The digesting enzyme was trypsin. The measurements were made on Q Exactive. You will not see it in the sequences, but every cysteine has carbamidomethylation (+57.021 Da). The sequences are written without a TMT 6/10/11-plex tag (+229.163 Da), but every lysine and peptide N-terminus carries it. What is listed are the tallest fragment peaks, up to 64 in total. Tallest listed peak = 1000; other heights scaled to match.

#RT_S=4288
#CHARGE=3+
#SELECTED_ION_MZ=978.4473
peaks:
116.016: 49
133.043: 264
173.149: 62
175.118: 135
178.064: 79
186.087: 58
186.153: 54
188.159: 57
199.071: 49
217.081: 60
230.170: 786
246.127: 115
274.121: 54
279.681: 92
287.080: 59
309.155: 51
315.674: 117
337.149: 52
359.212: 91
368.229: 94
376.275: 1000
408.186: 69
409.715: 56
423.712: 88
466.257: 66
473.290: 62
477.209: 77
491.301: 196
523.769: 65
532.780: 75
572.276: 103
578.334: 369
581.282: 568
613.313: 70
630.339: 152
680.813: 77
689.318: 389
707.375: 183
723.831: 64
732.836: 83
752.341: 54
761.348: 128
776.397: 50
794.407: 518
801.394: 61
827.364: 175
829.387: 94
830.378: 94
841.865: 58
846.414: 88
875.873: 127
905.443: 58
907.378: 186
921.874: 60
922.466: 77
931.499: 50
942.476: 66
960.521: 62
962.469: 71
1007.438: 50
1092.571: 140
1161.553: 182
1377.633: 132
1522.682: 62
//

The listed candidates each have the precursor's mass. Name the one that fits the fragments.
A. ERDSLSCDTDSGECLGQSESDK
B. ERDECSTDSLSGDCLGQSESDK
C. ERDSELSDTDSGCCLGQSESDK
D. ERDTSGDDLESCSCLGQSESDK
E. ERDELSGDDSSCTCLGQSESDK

Candidate C: ERDSELSDTDSGCCLGQSESDK. Tally of matched b and y ions: 10 for A, 10 for B, 19 for C, 11 for D and 10 for E.

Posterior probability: 0.99
Explained peaks:
  376.275 y1+
  230.170 tag ion
  581.282 b8++
  794.407 y5+
  689.318 b10++
  578.334 y3+
  133.043 Imm-C(cam)
  491.301 y2+
  707.375 y4+
  1161.553 b8+
  630.339 b3+
  1092.571 y8+
  1377.633 b10+
  761.348 b12++
  315.674 b3++
  246.127 internal-CL-CO
  572.276 b8-H2O++
  829.387 b5-NH3+
  359.212 b1+
  846.414 b5+
  423.712 b5++
  732.836 b11++
  922.466 y6+
  962.469 y7-NH3+
  613.313 b3-NH3+
  942.476 b6-NH3+
  523.769 b7++
  723.831 b11-H2O++
  473.290 y2-H2O+
  217.081 internal-SE
  905.443 y6-NH3+
  186.087 internal-GQ
  274.121 internal-CL
  752.341 b12-H2O++
  776.397 y5-H2O+
  199.071 internal-SE-H2O